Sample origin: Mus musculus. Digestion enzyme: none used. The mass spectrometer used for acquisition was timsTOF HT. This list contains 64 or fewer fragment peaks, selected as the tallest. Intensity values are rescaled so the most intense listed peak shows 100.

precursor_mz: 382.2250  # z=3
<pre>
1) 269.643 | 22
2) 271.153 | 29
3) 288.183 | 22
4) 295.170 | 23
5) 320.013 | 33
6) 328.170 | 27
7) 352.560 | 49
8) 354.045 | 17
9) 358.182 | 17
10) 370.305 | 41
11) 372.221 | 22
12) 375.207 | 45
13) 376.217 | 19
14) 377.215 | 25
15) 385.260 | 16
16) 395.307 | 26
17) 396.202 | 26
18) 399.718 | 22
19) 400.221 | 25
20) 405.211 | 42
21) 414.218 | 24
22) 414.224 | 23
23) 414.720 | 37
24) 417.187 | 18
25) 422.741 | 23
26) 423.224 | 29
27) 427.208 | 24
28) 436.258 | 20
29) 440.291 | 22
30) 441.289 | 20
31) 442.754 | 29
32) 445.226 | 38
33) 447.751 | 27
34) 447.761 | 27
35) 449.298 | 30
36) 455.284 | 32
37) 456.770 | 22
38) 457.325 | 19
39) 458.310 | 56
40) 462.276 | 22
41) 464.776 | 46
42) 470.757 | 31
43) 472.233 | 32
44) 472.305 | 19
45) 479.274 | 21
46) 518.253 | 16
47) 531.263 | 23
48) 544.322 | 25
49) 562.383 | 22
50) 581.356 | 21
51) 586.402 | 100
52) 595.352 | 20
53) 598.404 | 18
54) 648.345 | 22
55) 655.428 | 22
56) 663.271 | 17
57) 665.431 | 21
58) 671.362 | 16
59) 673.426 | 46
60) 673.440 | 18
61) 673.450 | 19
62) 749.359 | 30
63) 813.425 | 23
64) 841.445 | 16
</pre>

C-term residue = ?
Glycine (G).

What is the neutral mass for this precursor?
(m/z − 1.00728) × 3 = 1143.653 Da.

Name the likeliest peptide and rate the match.
RNSNSKRLLG [secure, 99%]

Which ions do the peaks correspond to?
[(458.310, "y4"), (586.402, "y5"), (673.440, "y6"), (271.153, "b2"), (358.182, "b3"), (472.233, "b4"), (441.289, "y4-NH3"), (655.428, "y6-H2O"), (376.217, "prec-H2O(3+)")]